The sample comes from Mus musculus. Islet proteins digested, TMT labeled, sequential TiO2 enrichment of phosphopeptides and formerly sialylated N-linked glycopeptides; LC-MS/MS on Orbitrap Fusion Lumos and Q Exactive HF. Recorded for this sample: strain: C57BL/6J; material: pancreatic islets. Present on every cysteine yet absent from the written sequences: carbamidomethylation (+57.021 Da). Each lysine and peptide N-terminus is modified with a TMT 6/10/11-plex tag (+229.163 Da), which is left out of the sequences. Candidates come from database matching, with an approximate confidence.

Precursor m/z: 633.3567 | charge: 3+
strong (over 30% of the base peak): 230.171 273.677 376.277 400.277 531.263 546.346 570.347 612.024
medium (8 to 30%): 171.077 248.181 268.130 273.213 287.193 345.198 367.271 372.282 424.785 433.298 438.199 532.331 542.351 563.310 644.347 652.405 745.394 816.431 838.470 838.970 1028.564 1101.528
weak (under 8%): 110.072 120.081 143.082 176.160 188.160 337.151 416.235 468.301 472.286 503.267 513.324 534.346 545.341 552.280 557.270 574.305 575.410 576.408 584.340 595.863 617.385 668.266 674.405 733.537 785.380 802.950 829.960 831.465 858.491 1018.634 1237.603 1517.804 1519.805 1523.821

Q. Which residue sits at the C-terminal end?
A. Lysine, symbol K.

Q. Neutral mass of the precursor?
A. Result 1897.048 Da; calc: (m/z − 1.00728) × 3.

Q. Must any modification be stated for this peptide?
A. Yes. What should be reported: deamidation on N3 and oxidation on M7.

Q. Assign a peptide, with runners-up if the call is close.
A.
1. DAN[Deamidated]LTAM[Oxidation]SDKK - very strong

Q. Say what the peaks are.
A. [(230.17, "whole tag"), (345.20, "b1"), (367.27, "y2++"), (376.28, "y1"), (416.24, "b2"), (424.79, "y3++"), (468.30, "y4++"), (503.27, "a3"), (531.26, "b3"), (612.02, "parent-CH4SO+++"), (644.35, "b4"), (733.54, "y2"), (745.39, "b5"), (816.43, "b6"), (1018.63, "y5-CH4SO"), (1101.53, "b9-CH4SO")]